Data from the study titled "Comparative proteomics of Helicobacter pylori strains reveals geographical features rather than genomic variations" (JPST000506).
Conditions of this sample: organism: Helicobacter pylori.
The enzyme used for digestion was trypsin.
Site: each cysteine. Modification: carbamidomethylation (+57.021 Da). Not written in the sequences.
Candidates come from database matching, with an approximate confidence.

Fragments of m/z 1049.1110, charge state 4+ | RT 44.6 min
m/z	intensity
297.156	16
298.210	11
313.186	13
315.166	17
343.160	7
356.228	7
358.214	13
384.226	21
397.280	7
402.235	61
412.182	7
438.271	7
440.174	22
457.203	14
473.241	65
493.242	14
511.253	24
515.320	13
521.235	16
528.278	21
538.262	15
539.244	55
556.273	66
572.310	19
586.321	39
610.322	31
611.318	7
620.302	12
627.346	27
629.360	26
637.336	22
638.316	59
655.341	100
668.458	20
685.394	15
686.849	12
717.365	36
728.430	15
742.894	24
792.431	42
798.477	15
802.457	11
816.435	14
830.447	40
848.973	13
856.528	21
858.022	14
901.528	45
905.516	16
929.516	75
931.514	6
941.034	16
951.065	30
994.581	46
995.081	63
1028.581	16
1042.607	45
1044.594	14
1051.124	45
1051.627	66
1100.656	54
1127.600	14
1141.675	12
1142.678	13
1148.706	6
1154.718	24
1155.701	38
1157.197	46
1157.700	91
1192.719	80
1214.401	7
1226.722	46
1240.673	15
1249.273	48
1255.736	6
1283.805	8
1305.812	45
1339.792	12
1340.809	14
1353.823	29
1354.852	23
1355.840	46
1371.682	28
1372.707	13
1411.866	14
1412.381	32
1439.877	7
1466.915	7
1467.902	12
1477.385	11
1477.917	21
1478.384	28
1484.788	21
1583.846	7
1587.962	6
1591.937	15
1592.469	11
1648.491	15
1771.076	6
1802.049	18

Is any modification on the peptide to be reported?
Nope.

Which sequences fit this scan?
GDGLNVVPFIDIMLVLLAIVLSVSTFIAQGKIKVSLPNAK
Est. probability: 0.99

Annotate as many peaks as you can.
298.210 = int LLA, 313.186 = int NVV, 315.166 = y3-NH3, 343.160 = b4, 358.214 = int PFI, 384.226 = int GLNV, 397.280 = int VLLA, 440.174 = b5-NH3, 457.203 = b5, 473.241 = int PFID, 528.278 = a6, 538.262 = b6-H2O, 539.244 = b6-NH3, 556.273 = b6, 586.321 = int PFIDI, 627.346 = a7, 629.360 = y6, 637.336 = b7-H2O, 638.316 = b7-NH3, 655.341 = b7, 717.365 = int PFIDIM, 728.430 = y7, 798.477 = y15-H2O^2+, 856.528 = y8, 858.022 = y16^2+, 901.528 = y17^2+, 951.065 = y18^2+, 994.581 = y19^2+, 995.081 = y19^2+ 13C, 1042.607 = y20-NH3^2+, 1051.124 = y20^2+, 1051.627 = y20^2+ 13C, 1100.656 = y21^2+, 1154.718 = y11, 1157.197 = y22^2+, 1157.700 = y22^2+ 13C, 1192.719 = y23^2+, 1240.673 = b12, 1249.273 = y24^2+, 1255.736 = b36^3+, 1305.812 = y25^2+, 1353.823 = y13, 1371.682 = b13, 1411.866 = y27^2+, 1466.915 = y14, 1477.385 = y28^2+, 1484.788 = b14, 1583.846 = b15, 1802.049 = y17